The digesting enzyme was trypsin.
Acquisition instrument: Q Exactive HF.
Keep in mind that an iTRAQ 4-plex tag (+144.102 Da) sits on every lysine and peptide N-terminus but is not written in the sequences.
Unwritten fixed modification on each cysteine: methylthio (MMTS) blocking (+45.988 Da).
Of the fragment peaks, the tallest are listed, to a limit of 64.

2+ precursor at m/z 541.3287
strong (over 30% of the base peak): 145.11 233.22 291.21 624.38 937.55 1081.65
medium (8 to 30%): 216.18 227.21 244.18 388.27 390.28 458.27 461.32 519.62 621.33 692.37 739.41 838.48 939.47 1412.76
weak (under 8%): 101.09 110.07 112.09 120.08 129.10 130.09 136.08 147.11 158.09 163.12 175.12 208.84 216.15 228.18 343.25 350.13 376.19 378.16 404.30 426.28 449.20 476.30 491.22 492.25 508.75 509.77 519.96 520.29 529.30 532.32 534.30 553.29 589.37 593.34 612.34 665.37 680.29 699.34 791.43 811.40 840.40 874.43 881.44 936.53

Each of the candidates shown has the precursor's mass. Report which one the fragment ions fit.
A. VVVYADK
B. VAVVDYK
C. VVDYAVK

The peptide is VVDYAVK (C). How many b and y ions does each candidate match? 6 for A, 4 for B and 12 for C.

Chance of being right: 0.99
Assigned peaks: 136.08: immonium Y, 145.11: intact tag, 216.18: a1, 244.18: b1, 291.21: y1, 343.25: b2, 350.13: internal DYA, 378.16: internal VDY, 390.28: y2, 449.20: internal VDYA, 458.27: b3, 461.32: y3, 532.32: precursor-H2O++, 621.33: b4, 624.38: y4, 692.37: b5, 739.41: y5, 791.43: b6, 838.48: y6, 1081.65: precursor